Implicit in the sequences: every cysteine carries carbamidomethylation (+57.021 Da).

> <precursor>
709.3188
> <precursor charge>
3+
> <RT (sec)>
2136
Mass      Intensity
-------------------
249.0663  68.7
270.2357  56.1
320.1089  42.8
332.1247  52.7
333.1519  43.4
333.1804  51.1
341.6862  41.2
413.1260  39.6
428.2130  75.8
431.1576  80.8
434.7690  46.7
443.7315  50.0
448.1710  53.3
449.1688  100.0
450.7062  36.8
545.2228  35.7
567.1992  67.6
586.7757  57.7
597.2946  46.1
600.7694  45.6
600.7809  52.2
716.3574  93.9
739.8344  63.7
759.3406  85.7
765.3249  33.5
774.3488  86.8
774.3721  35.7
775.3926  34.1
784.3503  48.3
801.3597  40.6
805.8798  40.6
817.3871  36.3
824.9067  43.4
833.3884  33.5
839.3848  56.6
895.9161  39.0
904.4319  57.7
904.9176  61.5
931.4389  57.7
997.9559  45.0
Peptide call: LRGQTCGLCGNFNSIQADD, 70%
Precursor neutral mass: 2124.935 Da
Ion assignments:
mz,ion
320.11,y3
448.17,y4
716.36,b6
443.73,b8^2+
739.83,b13^2+
600.77,b11-NH3^2+
774.35,b14-H2O^2+
428.21,IQAD internal

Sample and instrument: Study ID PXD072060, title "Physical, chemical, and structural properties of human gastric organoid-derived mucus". The study's record names Homo sapiens and Sus scrofa domesticus. Cleaved with trypsin. For these measurements the instrument was Bruker Daltonics timsTOF series.